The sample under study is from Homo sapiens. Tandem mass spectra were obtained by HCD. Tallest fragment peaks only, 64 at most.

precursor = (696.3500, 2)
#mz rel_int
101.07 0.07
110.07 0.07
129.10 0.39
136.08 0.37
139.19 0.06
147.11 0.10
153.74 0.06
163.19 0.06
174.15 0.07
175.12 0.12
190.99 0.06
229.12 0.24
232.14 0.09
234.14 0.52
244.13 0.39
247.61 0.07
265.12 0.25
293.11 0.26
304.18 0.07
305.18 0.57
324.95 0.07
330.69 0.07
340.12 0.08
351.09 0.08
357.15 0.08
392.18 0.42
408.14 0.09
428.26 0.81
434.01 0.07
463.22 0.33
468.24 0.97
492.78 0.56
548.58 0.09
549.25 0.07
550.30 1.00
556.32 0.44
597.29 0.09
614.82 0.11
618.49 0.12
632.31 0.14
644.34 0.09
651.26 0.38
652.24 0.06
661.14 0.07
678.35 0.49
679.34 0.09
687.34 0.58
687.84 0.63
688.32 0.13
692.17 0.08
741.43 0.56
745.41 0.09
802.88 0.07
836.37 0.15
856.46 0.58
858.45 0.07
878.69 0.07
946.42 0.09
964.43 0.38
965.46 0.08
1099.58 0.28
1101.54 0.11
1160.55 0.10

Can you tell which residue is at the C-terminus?
R (arginine).

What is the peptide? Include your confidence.
YEDKDGKQPVGR
Reliability: 0.85
Could also be: YEDKN(+0.98)GKQPVGR [0.05]

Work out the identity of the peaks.
550.30	y10++
428.26	y4
687.84	prec-NH3++
687.34	prec-H2O++
856.46	y8
741.43	y7
492.78	y9++
556.32	y5
244.13	DK internal
651.26	b5
964.43	b8
136.08	Y immonium
1099.58	y10
293.11	b2
265.12	a2
836.37	b7
175.12	y1
614.82	y11++
1160.55	b10
408.14	b3
232.14	y2
946.42	b8-H2O
101.07	Q immonium

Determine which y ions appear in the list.
y1, y2, y4, y5, y7, y8, y9, y10 and y11.

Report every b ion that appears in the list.
b2, b3, b5, b7, b8 and b10.